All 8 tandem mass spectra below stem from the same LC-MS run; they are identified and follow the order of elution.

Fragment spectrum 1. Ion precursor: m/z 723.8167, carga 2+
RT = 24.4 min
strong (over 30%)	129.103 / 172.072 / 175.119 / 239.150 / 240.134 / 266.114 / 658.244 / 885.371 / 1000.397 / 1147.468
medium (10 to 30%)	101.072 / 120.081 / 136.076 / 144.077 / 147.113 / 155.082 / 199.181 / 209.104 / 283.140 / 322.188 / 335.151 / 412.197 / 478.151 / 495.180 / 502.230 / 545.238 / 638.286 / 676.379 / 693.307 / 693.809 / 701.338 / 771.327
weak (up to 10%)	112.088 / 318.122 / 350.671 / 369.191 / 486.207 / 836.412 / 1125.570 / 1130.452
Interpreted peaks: 101.072 imm Q, 112.088 imm R-NH3, 120.081 imm F, 136.076 imm Y, 144.077 a1, 172.072 b1, 175.119 y1, 283.140 b2-NH3, 318.122 y2-NH3, 335.151 y2, 478.151 y3-NH3, 495.180 y3, 545.238 b4-NH3, 638.286 y9(2+), 658.244 y4, 771.327 y5, 885.371 y6, 1000.397 y7, 1147.468 y8
First choice: (+43.01)-QKFDNLYC(+57.02)C(+57.02)R, 99%
Measured neutral mass: 1445.619 Da

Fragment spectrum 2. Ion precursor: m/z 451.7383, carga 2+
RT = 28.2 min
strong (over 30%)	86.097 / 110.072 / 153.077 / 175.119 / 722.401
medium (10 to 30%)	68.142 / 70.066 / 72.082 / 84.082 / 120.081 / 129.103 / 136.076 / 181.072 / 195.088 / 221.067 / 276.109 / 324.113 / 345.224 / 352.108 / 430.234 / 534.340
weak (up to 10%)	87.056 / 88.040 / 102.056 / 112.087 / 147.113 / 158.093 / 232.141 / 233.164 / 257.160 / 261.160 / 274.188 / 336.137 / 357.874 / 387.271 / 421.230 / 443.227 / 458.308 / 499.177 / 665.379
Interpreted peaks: 72.082 imm V, 86.097 imm L/I, 110.072 imm H, 112.087 imm R-NH3, 120.081 imm F, 153.077 a1, 158.093 y1-NH3, 175.119 y1, 181.072 b1, 233.164 internal FL-CO, 257.160 y2-NH3, 261.160 internal FL, 274.188 y2, 336.137 internal GMF, 387.271 y3, 443.227 p-NH3(2+), 534.340 y4, 665.379 y5, 722.401 y6
First choice: (+43.01)-HGMFLVR, 99%
Protein match: Crk-like protein (CRKL, P46109); Measured neutral mass: 901.462 Da

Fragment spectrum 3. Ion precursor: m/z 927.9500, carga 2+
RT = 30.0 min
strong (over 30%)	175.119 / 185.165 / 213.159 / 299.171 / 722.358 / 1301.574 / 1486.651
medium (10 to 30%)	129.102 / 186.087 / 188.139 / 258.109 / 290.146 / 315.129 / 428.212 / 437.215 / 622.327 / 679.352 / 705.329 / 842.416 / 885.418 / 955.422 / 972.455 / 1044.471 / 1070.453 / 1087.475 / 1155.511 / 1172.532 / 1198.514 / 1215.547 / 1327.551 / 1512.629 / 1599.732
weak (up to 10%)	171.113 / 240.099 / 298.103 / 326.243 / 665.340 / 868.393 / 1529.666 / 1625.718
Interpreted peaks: 171.113 internal LG, 175.119 y1, 185.165 a2, 186.087 internal GQ, 213.159 b2, 240.099 internal QE-H2O, 258.109 internal QE, 290.146 y2, 299.171 internal LGQ, 315.129 internal GQE, 326.243 b3, 428.212 internal LGQE, 437.215 y3, 665.340 y5, 705.329 y6-NH3, 722.358 y6, 868.393 y7-NH3, 885.418 y7, 955.422 y8-NH3, 972.455 y8, 1070.453 y9-NH3, 1087.475 y9, 1198.514 y10-NH3, 1215.547 y10, 1327.551 y11-NH3, 1512.629 y13-NH3, 1529.666 y13, 1625.718 y14-NH3
First choice: IVLGQEQDSYGGK(+43.01)FDR, 95%
Protein match: Serum amyloid P-component (APCS, P02743); Measured neutral mass: 1853.885 Da

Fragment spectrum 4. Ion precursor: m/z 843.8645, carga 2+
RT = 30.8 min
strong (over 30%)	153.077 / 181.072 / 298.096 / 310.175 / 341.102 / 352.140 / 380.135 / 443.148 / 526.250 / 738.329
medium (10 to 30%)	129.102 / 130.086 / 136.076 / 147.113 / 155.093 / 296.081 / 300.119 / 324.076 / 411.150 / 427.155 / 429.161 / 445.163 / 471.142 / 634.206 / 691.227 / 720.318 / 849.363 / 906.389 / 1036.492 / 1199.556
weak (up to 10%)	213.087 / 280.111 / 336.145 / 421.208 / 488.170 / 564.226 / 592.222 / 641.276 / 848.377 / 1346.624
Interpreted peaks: 129.102 y1-H2O, 130.086 y1-NH3, 136.076 imm Y, 147.113 y1, 153.077 a1, 181.072 b1, 213.087 internal PD, 300.119 internal PDS, 310.175 y2, 341.102 b2, 421.208 y3-H2O, 429.161 internal PDSE, 488.170 b3, 526.250 y4, 592.222 internal PDSEY, 641.276 y5, 720.318 y6-H2O, 738.329 y6, 848.377 y7-H2O, 849.363 y7-NH3, 1036.492 y9, 1199.556 y10, 1346.624 y11
First choice: (+43.01)-HC(+57.02)FYGLQPDSEYK, 99%
Protein match: Collagen alpha-1(XIV) chain (COL14A1, Q05707); Measured neutral mass: 1685.714 Da

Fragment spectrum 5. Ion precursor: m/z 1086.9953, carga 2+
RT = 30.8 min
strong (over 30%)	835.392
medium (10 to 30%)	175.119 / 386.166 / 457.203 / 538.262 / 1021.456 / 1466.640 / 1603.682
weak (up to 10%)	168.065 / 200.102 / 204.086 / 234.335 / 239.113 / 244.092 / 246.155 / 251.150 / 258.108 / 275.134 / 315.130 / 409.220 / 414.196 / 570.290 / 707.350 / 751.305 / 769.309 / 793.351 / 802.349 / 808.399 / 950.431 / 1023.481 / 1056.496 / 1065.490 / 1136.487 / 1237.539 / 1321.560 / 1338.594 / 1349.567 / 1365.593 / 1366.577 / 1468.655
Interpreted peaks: 175.119 y1, 200.102 internal QA, 239.113 internal HT, 244.092 internal DQ, 246.155 y2, 251.150 internal LH, 258.108 b2, 315.130 internal DQA, 386.166 b3, 409.220 y3, 457.203 b4, 538.262 y4, 570.290 b5, 707.350 b6, 793.351 y14-H2O(2+), 802.349 y14(2+), 808.399 b7, 835.392 y7, 950.431 y8, 1021.456 y9, 1136.487 y10, 1237.539 y11, 1321.560 b12-NH3, 1338.594 b12, 1365.593 y12, 1466.640 y13, 1603.682 y14
First choice: (+43.01)-VDQALHTQTDADPAEEYAR, 99%
Protein match: Thimet oligopeptidase (THOP1, P52888); Measured neutral mass: 2171.976 Da

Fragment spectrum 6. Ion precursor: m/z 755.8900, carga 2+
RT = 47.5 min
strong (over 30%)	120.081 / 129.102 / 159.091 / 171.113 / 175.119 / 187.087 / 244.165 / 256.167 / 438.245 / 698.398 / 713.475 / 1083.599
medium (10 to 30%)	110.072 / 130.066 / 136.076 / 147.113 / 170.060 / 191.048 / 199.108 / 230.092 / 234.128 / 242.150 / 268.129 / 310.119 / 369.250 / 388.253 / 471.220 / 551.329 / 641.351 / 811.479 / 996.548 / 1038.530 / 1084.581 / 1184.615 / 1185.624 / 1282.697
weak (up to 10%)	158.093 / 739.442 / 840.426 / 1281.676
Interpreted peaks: 110.072 imm H, 120.081 imm F, 129.102 y1-H2O, 147.113 y1, 159.091 imm W, 171.113 internal LG, 199.108 internal PT, 230.092 b1, 242.150 internal QL, 244.165 y2, 438.245 y4, 471.220 internal PTSGQ, 551.329 y5, 641.351 y12(2+), 698.398 y6, 811.479 y7, 1083.599 y10
First choice: (+43.01)-WPTSGQLFLGHPK, 90%
Protein match: Plasma alpha-L-fucosidase (FUCA2, Q9BTY2); Measured neutral mass: 1509.765 Da

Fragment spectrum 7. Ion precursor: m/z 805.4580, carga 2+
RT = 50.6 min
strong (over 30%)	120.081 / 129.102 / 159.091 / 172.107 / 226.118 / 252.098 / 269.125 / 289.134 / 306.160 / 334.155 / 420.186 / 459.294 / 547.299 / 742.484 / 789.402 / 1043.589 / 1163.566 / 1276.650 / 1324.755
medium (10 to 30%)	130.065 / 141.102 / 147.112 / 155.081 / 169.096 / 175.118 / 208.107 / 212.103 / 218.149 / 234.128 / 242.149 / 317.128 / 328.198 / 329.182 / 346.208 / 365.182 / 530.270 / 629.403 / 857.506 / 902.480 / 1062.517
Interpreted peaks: 129.102 y1-H2O, 147.112 y1, 159.091 imm W, 172.107 b1, 218.149 y2, 269.125 b2-NH3, 328.198 y3-H2O, 329.182 y3-NH3, 346.208 y3, 459.294 y4, 629.403 y6, 742.484 y7, 857.506 y8, 1043.589 y9, 1324.755 y12
First choice: (+43.01)-KNPALWDLGIIQAK, 99%
Protein match: Kinesin-like protein KIF13B (KIF13B, Q9NQT8); Measured neutral mass: 1608.901 Da

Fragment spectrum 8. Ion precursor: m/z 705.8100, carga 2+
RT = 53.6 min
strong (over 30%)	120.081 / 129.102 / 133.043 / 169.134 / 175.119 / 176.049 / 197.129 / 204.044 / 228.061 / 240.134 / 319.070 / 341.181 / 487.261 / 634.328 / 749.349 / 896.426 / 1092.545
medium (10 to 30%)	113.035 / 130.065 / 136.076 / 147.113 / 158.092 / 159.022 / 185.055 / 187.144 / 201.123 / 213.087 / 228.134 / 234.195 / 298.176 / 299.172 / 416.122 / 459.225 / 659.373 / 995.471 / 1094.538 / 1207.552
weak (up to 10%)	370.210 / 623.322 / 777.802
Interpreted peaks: 120.081 imm F, 133.043 imm C(cam), 158.092 y1-NH3, 169.134 internal PV-CO, 175.119 y1, 176.049 a1, 197.129 internal PV, 204.044 b1, 213.087 internal DP, 319.070 b2, 416.122 b3, 459.225 internal DPVF, 487.261 y5, 634.328 y6, 749.349 y7, 896.426 y8, 1092.545 y10
First choice: (+43.01)-C(+57.02)DPVFDFGTGPR, 99%
Protein match: Eukaryotic translation initiation factor 2A (EIF2A, Q9BY44); Measured neutral mass: 1409.605 Da

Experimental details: Sample from Homo sapiens. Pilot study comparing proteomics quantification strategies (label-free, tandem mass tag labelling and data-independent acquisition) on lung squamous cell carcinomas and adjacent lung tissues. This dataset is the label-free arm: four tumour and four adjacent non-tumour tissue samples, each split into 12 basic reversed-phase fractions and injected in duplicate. Experimental condition: material: lung tissue; clinical group: lung squamous cell carcinoma tumor; method: label-free LC-MS/MS, Q Exactive, basic reversed-phase fractionation; fraction: bRPLC fraction 12. Digest: trypsin. Fragment ions were generated by HCD.